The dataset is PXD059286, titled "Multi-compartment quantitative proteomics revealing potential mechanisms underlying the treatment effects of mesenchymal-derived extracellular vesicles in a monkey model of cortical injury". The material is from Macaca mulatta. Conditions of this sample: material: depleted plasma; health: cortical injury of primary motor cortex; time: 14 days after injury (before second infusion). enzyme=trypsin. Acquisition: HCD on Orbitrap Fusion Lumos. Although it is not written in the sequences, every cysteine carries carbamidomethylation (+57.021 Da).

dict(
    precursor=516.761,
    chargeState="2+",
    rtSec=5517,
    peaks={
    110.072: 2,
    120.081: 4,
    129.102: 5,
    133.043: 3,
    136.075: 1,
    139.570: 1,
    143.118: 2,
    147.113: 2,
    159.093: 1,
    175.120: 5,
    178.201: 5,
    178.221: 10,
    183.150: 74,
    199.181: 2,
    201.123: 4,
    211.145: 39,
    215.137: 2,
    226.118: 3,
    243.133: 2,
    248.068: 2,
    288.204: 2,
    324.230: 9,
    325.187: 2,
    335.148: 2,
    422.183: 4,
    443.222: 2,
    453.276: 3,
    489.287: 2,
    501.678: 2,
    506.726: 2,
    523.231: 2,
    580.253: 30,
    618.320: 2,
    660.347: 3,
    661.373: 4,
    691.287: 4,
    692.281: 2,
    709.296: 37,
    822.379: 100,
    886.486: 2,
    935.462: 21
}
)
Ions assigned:
175.120	y1
335.148	y2
422.183	y3
523.231	y4
580.253	y5
709.296	y6
822.379	y7
935.462	y8
211.145	b2
324.230	b3
453.276	b4
691.287	y6-H2O
183.150	a2
243.133	LE internal
133.043	imm C(cam)
Top hit: PILEGTSCR
Reliability: almost certain
Mods: only the fixed ones; Formula: C42H73N13O15S; Theoretical neutral mass: 1031.5070 Da; Intensity explained: 83%; Precursor neutral mass: 1031.507 Da; Specificity: one end was not made by the enzyme; Order taken from the database: none